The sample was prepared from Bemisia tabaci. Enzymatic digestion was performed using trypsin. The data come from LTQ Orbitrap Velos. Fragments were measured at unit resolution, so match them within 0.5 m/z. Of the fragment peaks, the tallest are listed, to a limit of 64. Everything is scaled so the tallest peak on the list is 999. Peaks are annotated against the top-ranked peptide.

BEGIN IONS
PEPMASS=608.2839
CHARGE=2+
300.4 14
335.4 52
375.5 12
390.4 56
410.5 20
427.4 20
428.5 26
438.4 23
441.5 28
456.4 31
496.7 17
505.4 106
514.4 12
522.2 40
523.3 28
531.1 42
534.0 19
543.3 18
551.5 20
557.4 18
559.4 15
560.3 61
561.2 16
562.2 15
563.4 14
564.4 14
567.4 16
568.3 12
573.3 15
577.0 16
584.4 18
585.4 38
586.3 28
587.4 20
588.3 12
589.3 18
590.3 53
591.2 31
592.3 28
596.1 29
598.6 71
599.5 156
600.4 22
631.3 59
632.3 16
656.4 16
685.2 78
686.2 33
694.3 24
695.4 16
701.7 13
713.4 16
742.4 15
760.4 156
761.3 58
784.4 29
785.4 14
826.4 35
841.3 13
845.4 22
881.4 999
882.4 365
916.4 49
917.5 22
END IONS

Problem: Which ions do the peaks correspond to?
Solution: y4 at 522.2, y5 at 685.2, y6 at 784.4, y7 at 881.4, y8++ at 505.4, b5 at 531.1, b6 at 694.3, precursor-H2O++ at 599.5, y5 13C at 686.2, y6 13C at 785.4, y7 13C at 882.4

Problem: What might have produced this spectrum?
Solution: C[+45.9877]GKPVYFAER, 99%

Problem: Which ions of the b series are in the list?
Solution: b5 and b6.

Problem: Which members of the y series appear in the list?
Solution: y4, y5, y6, y7 and y8.

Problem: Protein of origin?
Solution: Ras association domain-containing protein 2 (BEMITA_LOCUS69, A0AAI8UU35), residues 7 to 16; the same sequence is also encoded elsewhere (other genes: 1).